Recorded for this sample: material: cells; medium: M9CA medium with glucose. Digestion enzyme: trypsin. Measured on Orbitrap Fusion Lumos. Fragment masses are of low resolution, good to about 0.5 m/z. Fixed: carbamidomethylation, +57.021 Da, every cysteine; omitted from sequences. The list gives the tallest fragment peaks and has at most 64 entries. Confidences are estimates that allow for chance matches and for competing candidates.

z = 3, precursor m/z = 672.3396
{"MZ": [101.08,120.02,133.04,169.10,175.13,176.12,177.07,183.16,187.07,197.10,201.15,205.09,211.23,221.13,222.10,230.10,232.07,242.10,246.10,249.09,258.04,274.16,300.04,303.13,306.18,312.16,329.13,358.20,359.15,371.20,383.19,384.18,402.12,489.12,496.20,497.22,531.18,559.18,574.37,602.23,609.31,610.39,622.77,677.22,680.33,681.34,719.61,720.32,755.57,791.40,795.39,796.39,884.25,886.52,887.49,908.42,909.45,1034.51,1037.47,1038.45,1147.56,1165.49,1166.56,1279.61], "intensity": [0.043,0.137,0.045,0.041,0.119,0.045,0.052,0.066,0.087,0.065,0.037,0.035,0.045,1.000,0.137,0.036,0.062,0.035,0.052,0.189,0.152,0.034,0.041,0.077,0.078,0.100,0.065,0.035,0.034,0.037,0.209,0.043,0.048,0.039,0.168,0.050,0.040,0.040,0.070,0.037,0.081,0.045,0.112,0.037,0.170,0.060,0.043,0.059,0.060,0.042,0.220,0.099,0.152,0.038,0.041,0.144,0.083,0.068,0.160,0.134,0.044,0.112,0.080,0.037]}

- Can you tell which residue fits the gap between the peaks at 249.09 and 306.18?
  The observed gap, 57.09, agrees with the residue mass of glycine (G), 57.02.

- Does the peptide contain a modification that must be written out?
  The answer is no.

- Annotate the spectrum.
  175.13 is y1 +R | 312.16 is y2 +H | 383.19 is y3 +A | 496.20 is y4 +L | 609.31 is y5 +L | 680.33 is y6 +A | 795.39 is y7 +D | 908.42 is y8 +L | 1037.47 is y9 +E | 1165.49 is y10 +Q | 755.57 is y13++ +ACL | 884.25 is y16++ +GEA | 249.09 is b2 +TF | 306.18 is b3 +G | 1147.56 is y10-H2O | 559.18 is b6-H2O | 221.13 is a2 | 120.02 is immonium F | 384.18 is y3 isotope | 497.22 is y4 isotope | 681.34 is y6 isotope | 796.39 is y7 isotope | 909.45 is y8 isotope | 1038.45 is y9 isotope | 1166.56 is y10 isotope

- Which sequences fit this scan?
  1) TFGEAACLQELDALLAHR (99%)

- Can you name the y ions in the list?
  y1, y2, y3, y4, y5, y6, y7, y8, y9, y10, y13 and y16.

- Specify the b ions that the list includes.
  b2 and b3.

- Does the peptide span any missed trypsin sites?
  Zero.

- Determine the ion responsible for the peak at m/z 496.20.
  The peak at m/z 496.20 is the ion y4, which here means the last 4 residues (LAHR), charge 1+.